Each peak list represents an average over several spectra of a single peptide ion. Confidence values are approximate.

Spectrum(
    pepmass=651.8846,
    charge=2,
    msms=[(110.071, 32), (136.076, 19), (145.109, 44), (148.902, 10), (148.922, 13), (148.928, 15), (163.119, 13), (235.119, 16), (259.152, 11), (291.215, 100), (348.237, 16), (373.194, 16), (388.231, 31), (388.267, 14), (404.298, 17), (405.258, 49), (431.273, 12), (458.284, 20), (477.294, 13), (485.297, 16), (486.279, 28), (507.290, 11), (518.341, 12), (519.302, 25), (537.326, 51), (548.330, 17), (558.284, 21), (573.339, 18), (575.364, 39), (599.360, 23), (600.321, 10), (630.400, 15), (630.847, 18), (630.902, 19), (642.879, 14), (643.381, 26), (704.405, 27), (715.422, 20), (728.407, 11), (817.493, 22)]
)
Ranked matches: {"(itraq4)-NNLLEGINK(itraq4)": "near certain, 99%"}
Molecular formula: C51[13C]6H99N15[15N]2O17; Calculated monoisotopic mass: 1301.7547 Da; Bond coverage: 8 of 8; Order not fixed by the main ion series: none
Peak annotations:
- cleaved tag, 145.109
- b1, 259.152
- y1, 291.215
- b2, 373.194
- y2-NH3, 388.231
- y2, 405.258
- a3, 458.284
- b3, 486.279
- y3, 518.341
- y4, 575.364
- b4, 599.360
- precursor-H2O++, 642.879
- y5, 704.405
- b5, 728.407
- y6, 817.493

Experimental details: The sample was obtained from Plasmodium falciparum. Fragmented by HCD.